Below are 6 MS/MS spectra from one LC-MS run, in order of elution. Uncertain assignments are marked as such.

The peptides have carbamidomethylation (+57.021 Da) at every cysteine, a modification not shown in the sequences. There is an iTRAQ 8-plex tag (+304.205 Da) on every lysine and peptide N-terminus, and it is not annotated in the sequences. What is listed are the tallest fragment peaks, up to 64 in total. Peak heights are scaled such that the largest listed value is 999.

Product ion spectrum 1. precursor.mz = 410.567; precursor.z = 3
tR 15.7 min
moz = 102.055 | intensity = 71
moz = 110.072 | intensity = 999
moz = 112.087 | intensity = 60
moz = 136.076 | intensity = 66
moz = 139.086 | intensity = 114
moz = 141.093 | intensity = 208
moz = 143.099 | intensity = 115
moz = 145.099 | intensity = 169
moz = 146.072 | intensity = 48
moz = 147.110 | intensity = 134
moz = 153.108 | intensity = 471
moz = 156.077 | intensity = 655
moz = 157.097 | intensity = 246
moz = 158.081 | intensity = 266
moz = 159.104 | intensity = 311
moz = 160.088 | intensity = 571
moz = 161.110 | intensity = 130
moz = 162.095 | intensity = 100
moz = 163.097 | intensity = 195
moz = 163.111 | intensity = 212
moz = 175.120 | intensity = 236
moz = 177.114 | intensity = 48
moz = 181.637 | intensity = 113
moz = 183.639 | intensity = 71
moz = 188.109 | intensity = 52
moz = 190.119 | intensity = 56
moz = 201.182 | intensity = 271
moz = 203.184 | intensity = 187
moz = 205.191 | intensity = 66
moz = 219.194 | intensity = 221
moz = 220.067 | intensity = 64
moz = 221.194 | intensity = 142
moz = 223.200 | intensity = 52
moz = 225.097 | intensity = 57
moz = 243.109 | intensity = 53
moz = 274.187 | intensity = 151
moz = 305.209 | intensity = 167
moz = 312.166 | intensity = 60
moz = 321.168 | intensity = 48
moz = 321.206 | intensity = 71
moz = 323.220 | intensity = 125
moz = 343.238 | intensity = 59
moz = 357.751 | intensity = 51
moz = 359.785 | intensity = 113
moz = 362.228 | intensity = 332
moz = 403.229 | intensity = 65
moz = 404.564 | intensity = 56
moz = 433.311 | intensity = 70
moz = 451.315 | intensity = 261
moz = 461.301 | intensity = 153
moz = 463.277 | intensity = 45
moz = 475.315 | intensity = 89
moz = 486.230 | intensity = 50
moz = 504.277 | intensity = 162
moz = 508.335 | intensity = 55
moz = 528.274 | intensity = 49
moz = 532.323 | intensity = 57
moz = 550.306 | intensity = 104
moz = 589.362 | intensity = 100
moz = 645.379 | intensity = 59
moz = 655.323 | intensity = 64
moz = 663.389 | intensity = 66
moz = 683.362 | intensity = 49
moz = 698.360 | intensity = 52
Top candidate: GVAGHTEVR
Match confidence: very high
Mods: only the fixed ones | Calculated monoisotopic mass: 1228.6831 Da | Order taken from the database: none
Peak identities:
Imm-E: 102.055
Imm-H: 110.072
Imm-R-NH3: 112.087
y1: 175.120
y2: 274.187
y5-H2O++: 312.166
y5++: 321.168
b1: 362.228
y3: 403.229
precursor-H2O+++: 404.564
a2: 433.311
b2: 461.301
y4: 504.277
b4: 589.362
y6: 698.360

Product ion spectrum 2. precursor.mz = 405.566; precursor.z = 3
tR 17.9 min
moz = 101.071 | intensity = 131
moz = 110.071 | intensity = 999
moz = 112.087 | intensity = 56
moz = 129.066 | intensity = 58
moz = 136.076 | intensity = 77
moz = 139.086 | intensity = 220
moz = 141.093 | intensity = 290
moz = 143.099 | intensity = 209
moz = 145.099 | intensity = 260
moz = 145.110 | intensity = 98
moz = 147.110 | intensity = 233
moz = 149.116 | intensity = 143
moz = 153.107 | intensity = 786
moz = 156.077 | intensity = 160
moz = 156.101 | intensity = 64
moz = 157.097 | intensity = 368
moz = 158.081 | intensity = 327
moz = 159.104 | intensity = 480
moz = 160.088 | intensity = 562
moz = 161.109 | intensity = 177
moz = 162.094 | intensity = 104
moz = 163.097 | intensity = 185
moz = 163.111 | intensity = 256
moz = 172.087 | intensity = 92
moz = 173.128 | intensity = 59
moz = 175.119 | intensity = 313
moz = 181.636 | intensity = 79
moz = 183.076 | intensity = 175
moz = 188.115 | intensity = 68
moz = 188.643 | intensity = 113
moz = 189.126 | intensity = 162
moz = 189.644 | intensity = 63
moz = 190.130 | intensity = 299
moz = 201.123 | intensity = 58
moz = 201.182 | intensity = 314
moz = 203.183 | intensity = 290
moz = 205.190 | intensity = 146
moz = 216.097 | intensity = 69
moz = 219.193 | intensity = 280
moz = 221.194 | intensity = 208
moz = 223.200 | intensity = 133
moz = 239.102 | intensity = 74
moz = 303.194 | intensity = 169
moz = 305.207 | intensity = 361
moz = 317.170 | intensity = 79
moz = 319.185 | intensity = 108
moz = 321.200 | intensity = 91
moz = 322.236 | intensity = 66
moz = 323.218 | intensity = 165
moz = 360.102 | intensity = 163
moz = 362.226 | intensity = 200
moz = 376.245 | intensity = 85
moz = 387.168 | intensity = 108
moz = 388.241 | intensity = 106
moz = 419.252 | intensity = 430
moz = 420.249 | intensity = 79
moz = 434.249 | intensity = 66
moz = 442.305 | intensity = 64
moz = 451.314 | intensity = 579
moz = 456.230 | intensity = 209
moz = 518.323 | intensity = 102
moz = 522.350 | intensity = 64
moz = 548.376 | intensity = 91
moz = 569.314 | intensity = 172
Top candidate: NVQLSGHR
Match confidence: low
Peak identities:
Imm-Q: 101.071
Imm-H: 110.071
Imm-R-NH3: 112.087
y1: 175.119
b1: 419.252
y4: 456.230
b2: 518.323
y5: 569.314

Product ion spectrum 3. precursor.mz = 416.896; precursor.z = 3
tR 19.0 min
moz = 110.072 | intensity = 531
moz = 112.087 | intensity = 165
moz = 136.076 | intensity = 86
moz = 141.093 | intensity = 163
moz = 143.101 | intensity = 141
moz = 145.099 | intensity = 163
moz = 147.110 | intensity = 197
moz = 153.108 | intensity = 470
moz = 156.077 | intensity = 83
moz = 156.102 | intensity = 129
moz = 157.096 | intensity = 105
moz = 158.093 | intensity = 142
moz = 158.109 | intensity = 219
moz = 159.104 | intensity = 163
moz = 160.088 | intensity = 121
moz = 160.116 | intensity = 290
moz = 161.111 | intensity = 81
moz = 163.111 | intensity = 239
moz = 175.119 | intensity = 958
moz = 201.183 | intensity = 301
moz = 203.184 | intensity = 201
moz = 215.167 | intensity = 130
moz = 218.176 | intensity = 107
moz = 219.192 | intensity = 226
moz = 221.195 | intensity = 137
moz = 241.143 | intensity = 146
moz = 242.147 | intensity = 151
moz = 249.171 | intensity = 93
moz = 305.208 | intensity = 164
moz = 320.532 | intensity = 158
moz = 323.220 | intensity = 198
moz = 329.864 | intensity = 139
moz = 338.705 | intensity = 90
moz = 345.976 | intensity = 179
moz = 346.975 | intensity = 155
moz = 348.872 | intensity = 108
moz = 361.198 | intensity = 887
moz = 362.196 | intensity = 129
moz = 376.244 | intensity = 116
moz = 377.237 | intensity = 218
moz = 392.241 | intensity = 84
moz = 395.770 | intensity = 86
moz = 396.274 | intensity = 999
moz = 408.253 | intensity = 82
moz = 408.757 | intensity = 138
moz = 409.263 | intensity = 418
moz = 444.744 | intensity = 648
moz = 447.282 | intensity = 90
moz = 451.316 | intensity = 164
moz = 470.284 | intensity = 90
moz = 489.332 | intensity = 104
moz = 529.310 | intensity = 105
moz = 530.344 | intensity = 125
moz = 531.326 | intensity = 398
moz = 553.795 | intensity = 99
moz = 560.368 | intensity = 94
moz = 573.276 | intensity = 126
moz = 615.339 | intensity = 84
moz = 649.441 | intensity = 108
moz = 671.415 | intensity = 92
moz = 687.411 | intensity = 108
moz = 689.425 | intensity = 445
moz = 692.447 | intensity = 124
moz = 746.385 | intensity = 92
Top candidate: SQRPDWR
Match confidence: low
Peak identities:
Imm-R-NH3: 112.087
y1-NH3: 158.093
y1: 175.119
b3++: 338.705
y2: 361.198
b1: 392.241
b5++: 444.744
y4: 573.276

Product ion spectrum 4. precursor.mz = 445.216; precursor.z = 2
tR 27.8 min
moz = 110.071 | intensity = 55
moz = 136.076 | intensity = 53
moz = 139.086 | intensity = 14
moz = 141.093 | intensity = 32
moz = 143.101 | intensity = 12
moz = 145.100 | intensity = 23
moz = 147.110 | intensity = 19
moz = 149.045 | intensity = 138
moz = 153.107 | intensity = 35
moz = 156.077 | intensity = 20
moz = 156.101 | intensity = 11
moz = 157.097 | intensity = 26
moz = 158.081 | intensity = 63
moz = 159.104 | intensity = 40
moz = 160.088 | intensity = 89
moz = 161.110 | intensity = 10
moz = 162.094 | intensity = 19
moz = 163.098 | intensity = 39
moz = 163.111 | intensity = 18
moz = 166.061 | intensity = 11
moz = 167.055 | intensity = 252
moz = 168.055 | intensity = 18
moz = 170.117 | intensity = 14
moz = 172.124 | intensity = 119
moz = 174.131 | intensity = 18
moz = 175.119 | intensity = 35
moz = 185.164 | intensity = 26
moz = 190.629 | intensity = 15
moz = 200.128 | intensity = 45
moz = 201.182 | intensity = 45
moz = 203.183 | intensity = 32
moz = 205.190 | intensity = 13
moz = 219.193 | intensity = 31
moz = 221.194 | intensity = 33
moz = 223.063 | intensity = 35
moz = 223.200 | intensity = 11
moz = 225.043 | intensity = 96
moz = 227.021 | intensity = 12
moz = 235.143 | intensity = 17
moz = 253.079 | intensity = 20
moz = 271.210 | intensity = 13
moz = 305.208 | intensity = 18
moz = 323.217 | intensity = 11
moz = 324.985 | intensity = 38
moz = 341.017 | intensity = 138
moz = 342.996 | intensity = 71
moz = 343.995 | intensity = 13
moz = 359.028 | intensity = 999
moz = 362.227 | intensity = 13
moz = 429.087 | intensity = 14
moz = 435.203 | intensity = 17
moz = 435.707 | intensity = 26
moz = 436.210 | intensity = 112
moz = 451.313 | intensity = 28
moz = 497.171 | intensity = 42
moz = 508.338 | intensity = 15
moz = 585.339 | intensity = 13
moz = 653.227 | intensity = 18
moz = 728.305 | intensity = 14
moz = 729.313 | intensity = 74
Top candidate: unassigned

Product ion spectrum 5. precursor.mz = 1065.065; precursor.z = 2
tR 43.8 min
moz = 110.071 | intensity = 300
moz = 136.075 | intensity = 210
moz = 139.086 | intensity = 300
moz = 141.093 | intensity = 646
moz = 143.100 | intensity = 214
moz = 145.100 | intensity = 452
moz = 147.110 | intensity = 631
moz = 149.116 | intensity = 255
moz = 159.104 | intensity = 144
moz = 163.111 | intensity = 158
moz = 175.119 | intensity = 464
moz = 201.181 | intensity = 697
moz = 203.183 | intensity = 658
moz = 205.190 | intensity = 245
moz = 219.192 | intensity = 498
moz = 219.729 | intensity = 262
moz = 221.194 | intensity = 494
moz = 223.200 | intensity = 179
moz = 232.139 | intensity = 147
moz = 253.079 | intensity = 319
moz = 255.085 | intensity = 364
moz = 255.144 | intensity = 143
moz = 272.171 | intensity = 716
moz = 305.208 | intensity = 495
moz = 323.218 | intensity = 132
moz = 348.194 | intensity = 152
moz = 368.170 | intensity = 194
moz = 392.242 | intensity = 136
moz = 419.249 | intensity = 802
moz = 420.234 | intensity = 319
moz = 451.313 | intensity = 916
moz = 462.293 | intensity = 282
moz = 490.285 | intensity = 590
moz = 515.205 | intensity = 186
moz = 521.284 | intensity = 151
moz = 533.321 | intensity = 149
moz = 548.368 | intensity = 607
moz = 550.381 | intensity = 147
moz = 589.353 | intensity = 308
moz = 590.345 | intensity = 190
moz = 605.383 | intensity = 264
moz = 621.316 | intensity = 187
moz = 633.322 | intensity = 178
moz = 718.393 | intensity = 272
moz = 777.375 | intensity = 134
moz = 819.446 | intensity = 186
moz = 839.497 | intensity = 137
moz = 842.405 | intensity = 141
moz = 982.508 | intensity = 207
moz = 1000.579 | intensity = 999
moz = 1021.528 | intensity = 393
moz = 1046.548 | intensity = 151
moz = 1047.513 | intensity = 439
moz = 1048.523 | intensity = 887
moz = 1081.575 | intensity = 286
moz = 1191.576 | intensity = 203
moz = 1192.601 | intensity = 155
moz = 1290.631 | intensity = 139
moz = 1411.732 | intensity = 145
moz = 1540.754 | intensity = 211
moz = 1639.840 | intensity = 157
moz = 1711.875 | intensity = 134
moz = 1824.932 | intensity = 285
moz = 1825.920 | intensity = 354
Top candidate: SEFSSSYVVGSFPK
Match confidence: moderate
Peak identities:
Imm-Y: 136.075
intact tag: 305.208
b1: 392.242
y1: 451.313
b2: 521.284
y2: 548.368
y5: 839.497
b5: 842.405
b8: 1191.576
b9: 1290.631

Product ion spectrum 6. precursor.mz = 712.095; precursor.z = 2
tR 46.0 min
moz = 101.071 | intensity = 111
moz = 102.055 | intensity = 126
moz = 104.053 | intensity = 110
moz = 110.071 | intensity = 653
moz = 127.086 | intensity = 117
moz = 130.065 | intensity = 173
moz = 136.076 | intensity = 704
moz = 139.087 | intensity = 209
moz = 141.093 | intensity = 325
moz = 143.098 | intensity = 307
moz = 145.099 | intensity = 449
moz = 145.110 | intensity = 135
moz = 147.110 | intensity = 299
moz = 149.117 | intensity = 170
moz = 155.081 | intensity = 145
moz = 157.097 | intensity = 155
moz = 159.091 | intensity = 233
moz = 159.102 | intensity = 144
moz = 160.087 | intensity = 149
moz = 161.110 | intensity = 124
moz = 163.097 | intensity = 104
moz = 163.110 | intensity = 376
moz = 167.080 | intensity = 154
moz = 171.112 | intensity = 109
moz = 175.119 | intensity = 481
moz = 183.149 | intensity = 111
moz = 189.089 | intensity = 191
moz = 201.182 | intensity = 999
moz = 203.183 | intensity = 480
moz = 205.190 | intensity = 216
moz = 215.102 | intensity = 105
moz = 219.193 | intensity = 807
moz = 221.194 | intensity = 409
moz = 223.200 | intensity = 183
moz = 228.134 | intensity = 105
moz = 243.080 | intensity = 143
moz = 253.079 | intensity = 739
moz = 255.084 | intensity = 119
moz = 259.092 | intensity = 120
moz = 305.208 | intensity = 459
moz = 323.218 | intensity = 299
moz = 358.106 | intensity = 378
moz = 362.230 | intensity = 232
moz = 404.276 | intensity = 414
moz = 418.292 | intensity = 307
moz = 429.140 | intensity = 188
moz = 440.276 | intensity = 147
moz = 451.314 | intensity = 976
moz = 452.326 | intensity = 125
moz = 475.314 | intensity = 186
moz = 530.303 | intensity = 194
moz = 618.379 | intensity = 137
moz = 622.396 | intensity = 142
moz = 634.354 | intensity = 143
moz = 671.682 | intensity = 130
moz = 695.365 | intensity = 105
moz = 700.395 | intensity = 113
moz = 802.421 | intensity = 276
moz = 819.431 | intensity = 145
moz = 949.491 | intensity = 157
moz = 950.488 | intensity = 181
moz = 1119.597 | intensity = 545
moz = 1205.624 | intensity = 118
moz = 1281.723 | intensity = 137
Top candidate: no reliable match

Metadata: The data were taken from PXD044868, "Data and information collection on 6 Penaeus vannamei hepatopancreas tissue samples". Material from Penaeus vannamei was analysed. Recorded for this sample: material: hepatopancreas; treatment: white spot syndrome virus infection; time: 12 h post infection. Peptides were generated by digestion with trypsin. The mass spectrometer was Q Exactive HF.